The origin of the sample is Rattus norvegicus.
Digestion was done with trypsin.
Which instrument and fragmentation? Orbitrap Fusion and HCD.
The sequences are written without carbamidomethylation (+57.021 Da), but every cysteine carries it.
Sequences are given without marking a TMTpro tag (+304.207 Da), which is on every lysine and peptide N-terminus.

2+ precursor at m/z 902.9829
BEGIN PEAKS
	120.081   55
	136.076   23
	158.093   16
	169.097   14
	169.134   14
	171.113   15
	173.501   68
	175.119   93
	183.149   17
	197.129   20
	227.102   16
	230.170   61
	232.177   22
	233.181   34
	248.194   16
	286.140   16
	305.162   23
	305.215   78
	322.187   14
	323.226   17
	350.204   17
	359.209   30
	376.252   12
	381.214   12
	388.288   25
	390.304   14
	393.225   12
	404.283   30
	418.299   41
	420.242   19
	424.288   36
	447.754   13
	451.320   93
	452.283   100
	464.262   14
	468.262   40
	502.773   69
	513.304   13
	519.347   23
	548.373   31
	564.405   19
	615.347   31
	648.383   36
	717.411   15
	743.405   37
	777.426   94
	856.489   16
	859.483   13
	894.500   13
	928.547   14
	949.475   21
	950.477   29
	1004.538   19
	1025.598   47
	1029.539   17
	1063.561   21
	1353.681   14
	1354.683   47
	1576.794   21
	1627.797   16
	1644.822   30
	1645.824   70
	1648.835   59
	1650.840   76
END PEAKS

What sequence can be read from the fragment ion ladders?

Taking the precursor at m/z 902.9829 with its charge of 2+, we get a neutral mass of 1803.951 Da.

y ladder as read from the C-terminus, with water plus a proton (19.018) as the base:
y1 175.119: +156.101 = R
y2 322.187: +147.068 = F
y3 393.225: +71.038 = A
y4 464.262: +71.037 = A
y6 648.383: +184.121 = tentatively A + L/I, order unknown
y7 777.426: +129.043 = E
y9 949.475: +172.049 = tentatively D + G, order unknown
y ion 1353.681: +404.206 = residues not identified by this step
Interval from the last y ion to the full peptide (MH+): 451.28 = F with the terminal +304.21

The b series goes from the N-terminus, and its starting value is a proton (1.007):
b1 452.283: +451.276 = F with the terminal +304.21
b2 615.347: +163.064 = Y
b3 743.405: +128.058 = Q
b4 856.489: +113.084 = L/I

These steps get as far as FYQL<172.049>E<184.121>AAFR, leaving the gaps open. L is written for L/I.

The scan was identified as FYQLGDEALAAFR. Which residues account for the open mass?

172.049 = GD (calculated 172.048)
184.121 = AL (calculated 184.121)
Calculated mass 1803.948 Da; observed 1803.951 Da.

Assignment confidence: near certain
Explained peaks:
  452.283 b1
  777.426 y7
  175.119 y1
  305.215 cleaved tag
  120.081 imm F
  743.405 b3
  424.288 a1
  648.383 y6
  615.347 b2
  305.162 y2-NH3
  136.076 imm Y
  949.475 y9
  158.093 y1-NH3
  856.489 b4
  286.140 LGD internal
  1353.681 y12
  464.262 y4
  322.187 y2
  393.225 y3